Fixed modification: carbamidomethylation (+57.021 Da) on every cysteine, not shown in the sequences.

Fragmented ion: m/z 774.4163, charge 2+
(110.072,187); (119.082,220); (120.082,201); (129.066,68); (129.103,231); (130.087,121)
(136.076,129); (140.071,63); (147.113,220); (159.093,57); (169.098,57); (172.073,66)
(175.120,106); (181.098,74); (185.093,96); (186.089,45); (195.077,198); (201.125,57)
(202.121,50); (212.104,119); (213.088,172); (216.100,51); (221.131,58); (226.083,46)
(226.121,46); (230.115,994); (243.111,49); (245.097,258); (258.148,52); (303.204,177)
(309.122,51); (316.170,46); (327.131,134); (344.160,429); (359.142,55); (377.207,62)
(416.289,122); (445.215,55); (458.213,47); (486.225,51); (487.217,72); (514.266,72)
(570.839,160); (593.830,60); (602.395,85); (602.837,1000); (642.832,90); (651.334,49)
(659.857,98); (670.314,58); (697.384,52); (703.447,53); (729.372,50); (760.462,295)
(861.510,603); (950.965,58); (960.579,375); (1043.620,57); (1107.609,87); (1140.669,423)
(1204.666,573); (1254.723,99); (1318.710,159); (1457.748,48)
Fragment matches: {"y1 +K": 147.113, "y3 +GV": 303.204, "y4 +L": 416.289, "y6 +SV": 602.395, "y8 +GT": 760.462, "y9 +T": 861.510, "y10 +V": 960.579, "y11 +M(+15.99)": 1107.609, "y12 +P": 1204.666, "y12 2+": 602.837, "y13 +N": 1318.710, "y13 2+": 659.857, "b2 +TQ": 230.115, "b3 +N": 344.160, "y1-H2O": 129.103, "y1-NH3": 130.087, "y11-CH4SO": 1043.620, "y12-CH4SO": 1140.669, "y12-CH4SO 2+": 570.839, "y12-H2O 2+": 593.830, "b2-H2O": 212.104, "b2-NH3": 213.088, "b3-NH3": 327.131, "a2": 202.121, "int VT": 201.125, "int QN": 243.111, "int PM(+15.99)": 245.097, "int VTG": 258.148, "int NPM(+15.99)": 359.142, "int PM(+15.99)VT": 445.215}
Possible peptides:
#1 TQNPM(+15.99)VTGTSVLGVK (confident, 99%)
Molecular formula: C65H114N18O23S; Precursor error: +10.0 ppm; Intensity explained: 73%; Bond coverage: 10 of 14; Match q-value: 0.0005; From protein: Proteasome subunit beta type-4 (PSMB4, P28070); Measured neutral mass: 1546.818 Da

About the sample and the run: Species: Homo sapiens. Proteins were digested with trypsin. Recorded with HCD fragmentation (instrument: Q Exactive).